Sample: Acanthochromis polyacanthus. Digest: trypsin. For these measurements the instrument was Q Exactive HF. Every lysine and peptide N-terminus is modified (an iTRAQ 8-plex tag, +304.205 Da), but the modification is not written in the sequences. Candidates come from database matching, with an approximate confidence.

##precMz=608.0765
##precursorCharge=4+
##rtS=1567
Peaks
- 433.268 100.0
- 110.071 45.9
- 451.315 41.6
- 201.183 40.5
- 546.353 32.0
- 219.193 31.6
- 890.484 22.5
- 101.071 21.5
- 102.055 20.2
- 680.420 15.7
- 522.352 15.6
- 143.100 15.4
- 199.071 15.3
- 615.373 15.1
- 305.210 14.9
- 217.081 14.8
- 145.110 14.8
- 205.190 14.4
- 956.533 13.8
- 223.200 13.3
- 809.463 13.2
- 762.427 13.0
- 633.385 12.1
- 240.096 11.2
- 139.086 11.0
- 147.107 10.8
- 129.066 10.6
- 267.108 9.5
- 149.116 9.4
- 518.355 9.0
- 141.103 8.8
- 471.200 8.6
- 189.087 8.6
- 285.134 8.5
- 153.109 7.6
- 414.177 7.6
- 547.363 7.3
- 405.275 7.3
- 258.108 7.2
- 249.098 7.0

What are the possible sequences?
QLSEQLGFEHFEASAK
Match probability: 0.99

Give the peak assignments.
* 433.268 = b1
* 110.071 = H immonium
* 451.315 = y1
* 546.353 = b2
* 890.484 = b5
* 101.071 = Q immonium
* 102.055 = E immonium
* 680.420 = y4
* 522.352 = y2
* 199.071 = internal SE-H2O
* 615.373 = b3-H2O
* 305.210 = whole tag
* 217.081 = internal SE
* 956.533 = y6
* 809.463 = y5
* 762.427 = b4
* 633.385 = b3
* 240.096 = internal EQ-H2O
* 267.108 = internal EH
* 518.355 = a2
* 471.200 = internal GFEH
* 189.087 = internal SE-CO
* 285.134 = internal HF
* 414.177 = internal FEH
* 405.275 = a1
* 258.108 = internal EQ
* 249.098 = internal EH-H2O

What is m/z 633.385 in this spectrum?
mz=633.385; ion=b3; description=the first 3 residues (QLS), charge 1+